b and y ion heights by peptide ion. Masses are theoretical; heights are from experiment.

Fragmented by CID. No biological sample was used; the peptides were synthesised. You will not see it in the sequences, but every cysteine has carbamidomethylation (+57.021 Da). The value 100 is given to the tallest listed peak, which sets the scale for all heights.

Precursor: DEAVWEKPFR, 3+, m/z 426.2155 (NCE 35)
BEGIN PEAKS
175.119 (int. 1) y1
210.124 (int. 1) y3 2+
245.077 (int. 17) b2
274.171 (int. 1) y4 2+
316.114 (int. 4) b3
322.187 (int. 1) y2
338.692 (int. 2) y5 2+
415.182 (int. 3) b4
419.240 (int. 4) y3
431.732 (int. 6) y6 2+
481.266 (int. 17) y7 2+
516.785 (int. 100) y8 2+
547.335 (int. 2) y4
551.764 (int. 1) b9 2+
581.306 (int. 1) y9 2+
601.262 (int. 1) b5
676.378 (int. 1) y5
730.304 (int. 1) b6
858.399 (int. 1) b7
862.457 (int. 1) y6
END PEAKS

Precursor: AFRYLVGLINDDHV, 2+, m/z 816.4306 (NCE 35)
BEGIN PEAKS
255.145 (int. 8) y2
370.172 (int. 12) y3
375.214 (int. 6) b3
404.229 (int. 1) b7 2+
485.199 (int. 6) y4
491.254 (int. 1) y9 2+
517.313 (int. 1) b9 2+
538.277 (int. 5) b4
547.796 (int. 1) y10 2+
574.335 (int. 3) b10 2+
599.242 (int. 28) y5
631.848 (int. 1) b11 2+
651.361 (int. 24) b5
689.362 (int. 1) b12 2+
707.378 (int. 9) y12 2+
712.326 (int. 31) y6
750.430 (int. 72) b6
757.891 (int. 100) b13 2+
807.451 (int. 34) b7
825.410 (int. 5) y7
882.432 (int. 54) y8
920.535 (int. 46) b8
981.500 (int. 20) y9
1033.619 (int. 58) b9
1094.584 (int. 5) y10
1147.662 (int. 17) b10
1257.647 (int. 11) y11
1262.689 (int. 49) b11
1377.716 (int. 58) b12
1413.749 (int. 1) y12
1514.775 (int. 1) b13
END PEAKS

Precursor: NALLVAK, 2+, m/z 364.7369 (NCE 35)
BEGIN PEAKS
147.113 (int. 3) y1
186.087 (int. 33) b2
218.150 (int. 5) y2
272.197 (int. 2) y5 2+
299.171 (int. 16) b3
307.715 (int. 3) y6 2+
317.218 (int. 11) y3
412.255 (int. 5) b4
430.302 (int. 36) y4
511.324 (int. 2) b5
543.386 (int. 100) y5
582.361 (int. 2) b6
614.424 (int. 7) y6
END PEAKS

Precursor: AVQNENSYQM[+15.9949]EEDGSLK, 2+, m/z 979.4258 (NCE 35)
BEGIN PEAKS
299.171 (int. 6) b3
347.229 (int. 8) y3
404.250 (int. 24) y4
413.214 (int. 8) b4
519.277 (int. 99) y5
542.257 (int. 30) b5
608.264 (int. 1) y10 2+
648.320 (int. 33) y6
656.300 (int. 31) b6
743.332 (int. 20) b7
773.322 (int. 4) y13 2+
777.362 (int. 59) y7
830.344 (int. 16) y14 2+
894.373 (int. 100) y15 2+
906.395 (int. 38) b8
924.398 (int. 81) y8
1034.454 (int. 40) b9
1052.456 (int. 82) y9
1181.489 (int. 20) b10
1215.520 (int. 59) y10
1302.552 (int. 81) y11
1310.532 (int. 26) b11
1416.595 (int. 78) y12
1439.574 (int. 58) b12
1545.637 (int. 21) y13
1554.601 (int. 22) b13
1611.623 (int. 9) b14
1659.680 (int. 35) y14
1698.655 (int. 6) b15
1787.739 (int. 1) y15
1811.739 (int. 8) b16
END PEAKS

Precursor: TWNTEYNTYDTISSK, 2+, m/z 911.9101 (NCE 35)
BEGIN PEAKS
288.134 (int. 12) b2
321.177 (int. 17) y3
402.177 (int. 4) b3
407.203 (int. 1) y7 2+
434.261 (int. 5) y4
503.225 (int. 5) b4
535.309 (int. 11) y5
596.280 (int. 7) y10 2+
632.267 (int. 15) b5
650.336 (int. 23) y6
660.801 (int. 1) y11 2+
711.325 (int. 1) y12 2+
768.347 (int. 6) y13 2+
795.331 (int. 10) b6
813.399 (int. 19) y7
861.386 (int. 3) y14 2+
914.447 (int. 1) y8
1010.421 (int. 11) b8
1028.490 (int. 47) y9
1173.485 (int. 10) b9
1191.553 (int. 100) y10
1288.512 (int. 7) b10
1320.595 (int. 24) y11
1389.559 (int. 4) b11
1421.643 (int. 25) y12
1502.643 (int. 11) b12
1535.686 (int. 38) y13
1589.675 (int. 3) b13
1676.708 (int. 1) b14
END PEAKS

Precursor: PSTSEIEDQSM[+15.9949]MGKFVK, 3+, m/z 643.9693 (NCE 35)
BEGIN PEAKS
185.092 (int. 2) b2
197.128 (int. 1) y3 2+
246.181 (int. 3) y2
261.176 (int. 10) y4 2+
286.140 (int. 16) b3
355.207 (int. 8) y6 2+
373.172 (int. 5) b4
393.250 (int. 6) y3
472.241 (int. 8) y8 2+
502.214 (int. 12) b5
521.345 (int. 6) y4
536.270 (int. 18) y9 2+
578.366 (int. 24) y5
593.783 (int. 21) y10 2+
615.298 (int. 46) b6
658.305 (int. 19) y11 2+
709.407 (int. 7) y6
714.847 (int. 29) y12 2+
744.341 (int. 14) b7
769.329 (int. 6) b14 2+
779.368 (int. 23) y13 2+
822.884 (int. 47) y14 2+
842.863 (int. 13) b15 2+
856.442 (int. 16) y7
859.368 (int. 13) b8
873.408 (int. 100) y15 2+
916.924 (int. 77) y16 2+
943.474 (int. 6) y8
987.427 (int. 3) b9
1071.533 (int. 7) y9
1074.459 (int. 2) b10
1186.559 (int. 2) y10
1315.602 (int. 1) y11
1352.534 (int. 1) b12
1409.556 (int. 1) b13
1537.651 (int. 1) b14
END PEAKS

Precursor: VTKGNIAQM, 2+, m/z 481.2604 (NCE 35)
BEGIN PEAKS
150.058 (int. 20) y1
201.123 (int. 16) b2
278.117 (int. 29) y2
307.187 (int. 1) b6 2+
329.218 (int. 12) b3
342.706 (int. 11) b7 2+
349.154 (int. 33) y3
381.202 (int. 3) y7 2+
386.240 (int. 2) b4
406.735 (int. 100) b8 2+
431.726 (int. 13) y8 2+
462.238 (int. 8) y4
500.283 (int. 10) b5
576.281 (int. 1) y5
613.367 (int. 57) b6
633.302 (int. 11) y6
684.404 (int. 76) b7
761.397 (int. 38) y7
812.462 (int. 77) b8
862.445 (int. 10) y8
END PEAKS